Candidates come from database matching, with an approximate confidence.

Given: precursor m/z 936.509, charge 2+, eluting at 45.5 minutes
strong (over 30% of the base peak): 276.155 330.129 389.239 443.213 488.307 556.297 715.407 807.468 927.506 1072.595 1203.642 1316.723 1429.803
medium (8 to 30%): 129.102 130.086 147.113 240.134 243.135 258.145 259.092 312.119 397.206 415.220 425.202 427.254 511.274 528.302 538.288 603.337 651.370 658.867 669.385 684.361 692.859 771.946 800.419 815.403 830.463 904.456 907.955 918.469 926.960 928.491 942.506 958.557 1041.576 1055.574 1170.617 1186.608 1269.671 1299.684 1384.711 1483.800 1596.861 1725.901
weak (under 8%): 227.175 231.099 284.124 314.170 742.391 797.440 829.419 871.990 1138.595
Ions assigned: 129.102 -> y1-H2O+; 130.086 -> y1-NH3+; 147.113 -> y1+; 227.175 -> int. LL; 231.099 -> a2+; 243.135 -> int. LE; 258.145 -> y2-H2O+; 259.092 -> b2+; 276.155 -> y2+; 312.119 -> b3-H2O+; 314.170 -> int. EAL; 330.129 -> b3+; 389.239 -> y3+; 415.220 -> a4+; 425.202 -> b4-H2O+; 427.254 -> int. EALL; 443.213 -> b4+; 488.307 -> y4+; 528.302 -> a5+; 538.288 -> b5-H2O+; 556.297 -> b5+; 603.337 -> y5+; 651.370 -> b6-H2O+; 658.867 -> y11++; 669.385 -> b6+; 692.859 -> b12++; 715.407 -> y12++; 742.391 -> b13++; 771.946 -> y13++; 800.419 -> b7+; 807.468 -> y14++; 830.463 -> y7+; 871.990 -> y15++; 927.506 -> precursor-H2O++; 958.557 -> y8+; 1055.574 -> y9-NH3+; 1072.595 -> y9+; 1138.595 -> b10-H2O+; 1186.608 -> y10-NH3+; 1203.642 -> y10+; 1269.671 -> b11+; 1299.684 -> y11-NH3+; 1316.723 -> y11+; 1384.711 -> b12+; 1429.803 -> y12+; 1483.800 -> b13+; 1596.861 -> b14+; 1725.901 -> b15+
Rank 1: EEALLLMNKNIDVLEK
Probability correct: 99%
Formula: C82H142N20O27S | Share of listed intensity explained: 87% | Bond coverage: 14 of 15 | Precursor neutral mass: 1871.003 Da | Residues the ladder does not order: N10-I11

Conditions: Experimental condition: run type: standard. Fragmented by HCD. Origin: chemical peptide synthesis.